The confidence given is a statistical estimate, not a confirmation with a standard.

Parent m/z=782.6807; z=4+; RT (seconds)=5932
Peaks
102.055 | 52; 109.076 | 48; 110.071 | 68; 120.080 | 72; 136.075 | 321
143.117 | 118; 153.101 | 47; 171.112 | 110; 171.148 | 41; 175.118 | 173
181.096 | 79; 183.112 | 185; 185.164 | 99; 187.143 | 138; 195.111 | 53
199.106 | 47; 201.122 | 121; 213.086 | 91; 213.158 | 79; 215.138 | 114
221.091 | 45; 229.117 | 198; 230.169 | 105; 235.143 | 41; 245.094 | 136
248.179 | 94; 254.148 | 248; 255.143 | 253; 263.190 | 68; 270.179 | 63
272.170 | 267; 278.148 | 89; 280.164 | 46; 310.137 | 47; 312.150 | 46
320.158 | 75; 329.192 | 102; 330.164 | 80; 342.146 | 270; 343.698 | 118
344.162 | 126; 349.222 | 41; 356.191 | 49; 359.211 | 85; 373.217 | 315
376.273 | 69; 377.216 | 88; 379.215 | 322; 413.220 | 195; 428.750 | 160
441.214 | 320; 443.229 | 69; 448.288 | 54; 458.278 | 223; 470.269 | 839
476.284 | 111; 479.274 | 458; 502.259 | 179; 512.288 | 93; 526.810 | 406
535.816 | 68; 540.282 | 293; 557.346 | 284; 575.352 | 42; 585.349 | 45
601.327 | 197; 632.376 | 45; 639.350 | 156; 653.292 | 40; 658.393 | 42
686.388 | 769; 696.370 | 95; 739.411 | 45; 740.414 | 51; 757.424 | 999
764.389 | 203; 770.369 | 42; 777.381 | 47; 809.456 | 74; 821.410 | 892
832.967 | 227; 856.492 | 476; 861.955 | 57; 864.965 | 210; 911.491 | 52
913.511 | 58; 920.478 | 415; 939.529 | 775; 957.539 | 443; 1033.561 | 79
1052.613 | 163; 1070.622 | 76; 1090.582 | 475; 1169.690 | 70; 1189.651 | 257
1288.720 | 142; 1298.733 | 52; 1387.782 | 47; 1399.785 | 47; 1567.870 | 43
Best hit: [TMT6plex]-EVVEAVTIVETPPM[Oxidation]VVVGIVGYVETPR
How sure: very high, 99%
Also possible: none
Modifications: a TMT 6/10/11-plex tag on the N-terminus and oxidation on M14
Molecular formula: C139[13C]4H236N31[15N]O43S
Precursor error: -4.9 ppm
Share of listed intensity explained: 72%
Residues whose order the peaks leave open: P12-M14
Peak identities: 757.424 [b5], 821.410 [y7], 939.529 [b7-H2O], 686.388 [b4], 856.492 [b6], 1090.582 [y10], 957.539 [b7], 920.478 [y8], 136.075 [imm. Y], 441.214 [int(PPM[Oxidation]V)], 373.217 [y3], 540.282 [int(PPM[Oxidation]VV)], 557.346 [b3], 342.146 [int(PPM[Oxidation])], 272.170 [y2], 1189.651 [y11], 255.143 [y2-NH3], 832.967 [y16-CH4SO²⁺], 458.278 [b2], 864.965 [y16²⁺], 764.389 [y6], 229.117 [int(VE)], 601.327 [y5], 183.112 [int(VT-H2O)], 502.259 [y4], 175.118 [y1], 1052.613 [b8-H2O], 639.350 [int(PPM[Oxidation]VVV)], 1288.720 [y12], 187.143 [int(TI-CO)], 245.094 [int(PM[Oxidation])], 344.162 [int(PM[Oxidation]V)], 201.122 [int(VT)], 143.117 [int(AV-CO)], 215.138 [int(TI)], 171.112 [int(AV)], 230.169 [intact tag], 185.164 [int(IV-CO)], 359.211 [b1], 330.164 [int(VET)], 1033.561 [y9], 213.158 [int(IV)], 181.096 [int(TP-H2O)], 1070.622 [b8], 320.158 [int(VGY)], 1169.690 [b9], 443.229 [int(PM[Oxidation]VV)], 270.179 [int(VGI)], 195.111 [int(PP)], 102.055 [imm. E], 1298.733 [b10], 356.191 [y3-NH3], 199.106 [int(TP)], 1387.782 [y13], 1399.785 [b11], 221.091 [int(GY)], 739.411 [b5-H2O], 1567.870 [y15-CH4SO], 658.393 [a4]

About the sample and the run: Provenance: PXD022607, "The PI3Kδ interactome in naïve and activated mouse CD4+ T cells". Sample source (organism): Mus musculus. Sample details: material: CD4+ T cell blasts; extract: streptavidin affinity purification; mixed: p110δ-AviTag vs control pull-down, unstimulated vs TCR-stimulated. The protease used was trypsin. Mass spectrometer Q Exactive Plus, fragmentation HCD.